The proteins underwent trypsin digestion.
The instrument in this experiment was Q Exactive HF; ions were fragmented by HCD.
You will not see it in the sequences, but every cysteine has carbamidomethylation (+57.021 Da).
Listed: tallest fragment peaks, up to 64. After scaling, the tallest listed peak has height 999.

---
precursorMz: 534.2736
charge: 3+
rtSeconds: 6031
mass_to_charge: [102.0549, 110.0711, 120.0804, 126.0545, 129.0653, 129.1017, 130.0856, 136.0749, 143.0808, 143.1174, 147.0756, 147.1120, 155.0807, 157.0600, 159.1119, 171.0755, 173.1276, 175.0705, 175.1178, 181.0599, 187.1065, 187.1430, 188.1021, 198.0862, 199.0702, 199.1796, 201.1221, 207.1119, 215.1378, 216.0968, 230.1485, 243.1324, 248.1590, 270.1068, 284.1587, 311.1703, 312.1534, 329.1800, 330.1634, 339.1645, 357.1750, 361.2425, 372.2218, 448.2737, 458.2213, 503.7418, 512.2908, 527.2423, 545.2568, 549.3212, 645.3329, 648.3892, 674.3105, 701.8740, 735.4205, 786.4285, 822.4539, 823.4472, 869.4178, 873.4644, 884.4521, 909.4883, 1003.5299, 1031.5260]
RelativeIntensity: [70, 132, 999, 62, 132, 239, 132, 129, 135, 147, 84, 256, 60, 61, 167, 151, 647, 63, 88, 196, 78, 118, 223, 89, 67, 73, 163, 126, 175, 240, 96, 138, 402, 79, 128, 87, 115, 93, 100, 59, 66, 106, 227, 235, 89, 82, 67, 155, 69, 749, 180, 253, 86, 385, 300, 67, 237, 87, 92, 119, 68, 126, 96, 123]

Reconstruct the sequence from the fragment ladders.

The neutral mass calculated from the precursor m/z 534.2736 and charge 3+ is 1599.799 Da.

y series, read from the C-terminus, starting from water plus a proton (19.018):
y1 147.1120: +128.0942 = K
y2 248.1590: +101.0470 = T
y3 361.2425: +113.0835 = L/I
y4 448.2737: +87.0312 = S
y5 549.3212: +101.0475 = T
y6 648.3892: +99.0680 = V
y7 735.4205: +87.0313 = S
y8 822.4539: +87.0334 = S
y9 909.4883: +87.0344 = S
What is left from the last y ion to MH+: 691.32 = an unread stretch

b-ion ladder, read starting at the N-terminus, from a single proton (1.007):
b2 216.0968: +215.0895 = a gap that could be N + T, or Q + S
b3 329.1800: +113.0832 = L/I
b4 458.2213: +129.0413 = E
b5 545.2568: +87.0355 = S

From b 545.2568, y 909.4883 and the neutral mass: 147.07 = F

The steps fix (215.0895 Da)LESFSSSVTSLTK, where a mass stands for residues that they leave open. Leu and Ile weigh the same, so both are written L.

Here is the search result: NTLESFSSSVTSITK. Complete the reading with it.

Gap 215.0895 -> NT (215.091)
The peptide's calculated mass is 1599.799 Da.

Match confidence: near certain, 99%
Marked peaks: immonium F at 120.0804 | y5 at 549.3212 | int(VT-CO) at 173.1276 | y2 at 248.1590 | y7 at 735.4205 | y1 at 147.1120 | y6 at 648.3892 | b2 at 216.0968 | y1-H2O at 129.1017 | y8 at 822.4539 | y4 at 448.2737 | a2 at 188.1021 | int(TL) at 215.1378 | int(SV-CO) at 159.1119 | int(VT) at 201.1221 | b5-H2O at 527.2423 | int(LE) at 243.1324 | y1-NH3 at 130.0856 | y9 at 909.4883 | int(TL-CO) at 187.1430 | b3-NH3 at 312.1534 | y3 at 361.2425 | int(LES) at 330.1634 | y2-H2O at 230.1485 | b3 at 329.1800 | b2-H2O at 198.0862 | b4 at 458.2213 | b3-H2O at 311.1703 | b6-H2O at 674.3105 | int(SS-CO) at 147.0756 | int(SV) at 187.1065 | immonium E at 102.0549 | b5 at 545.2568 | b2-NH3 at 199.0702 | int(SS) at 175.0705 | int(SS-H2O) at 157.0600